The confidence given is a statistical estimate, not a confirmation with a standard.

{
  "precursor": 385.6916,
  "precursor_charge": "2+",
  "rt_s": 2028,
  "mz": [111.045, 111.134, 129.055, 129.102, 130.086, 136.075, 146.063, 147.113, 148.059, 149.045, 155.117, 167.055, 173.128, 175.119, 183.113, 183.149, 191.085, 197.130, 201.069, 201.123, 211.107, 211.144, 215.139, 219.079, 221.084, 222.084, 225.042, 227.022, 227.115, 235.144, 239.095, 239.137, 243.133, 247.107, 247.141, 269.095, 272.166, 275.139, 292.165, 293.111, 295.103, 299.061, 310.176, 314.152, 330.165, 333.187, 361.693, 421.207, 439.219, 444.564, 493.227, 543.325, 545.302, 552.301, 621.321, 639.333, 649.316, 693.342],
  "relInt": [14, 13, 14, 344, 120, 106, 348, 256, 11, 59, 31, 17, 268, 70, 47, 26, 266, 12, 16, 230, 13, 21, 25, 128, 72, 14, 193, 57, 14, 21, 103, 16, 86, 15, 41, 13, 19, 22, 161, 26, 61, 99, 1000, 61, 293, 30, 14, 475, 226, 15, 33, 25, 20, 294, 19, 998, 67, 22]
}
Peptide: MSIEYK (secure)
Calculated mass: 769.3680 Da
Error: +0.8 ppm
Intensity explained: 77%
Bonds covered: 5 of 5
From protein: NF-kappa-B-repressing factor (NKRF, O15226)
Position in protein: 362-367
Protein's organism: Homo sapiens
Identified fragments:
- y1, 147.113
- y2, 310.176
- y3, 439.219
- y4, 552.301
- y5, 639.333
- b2, 219.079
- y1-18, 129.102
- y1-17, 130.086
- y2-18, 292.165
- y3-18, 421.207
- y5-18, 621.321
- b2-18, 201.069
- b3-18, 314.152
- a2, 191.085
- internal SI-28, 173.128
- internal SI-18, 183.113
- internal SI, 201.123
- internal IE-28, 215.139
- internal IE, 243.133
- internal EY, 293.111
- internal SIE, 330.165
- internal SIEY, 493.227
- imm. Y, 136.075

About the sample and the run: The sample was taken from Homo sapiens. Enzymatic digestion was performed using trypsin. Acquired with HCD fragmentation.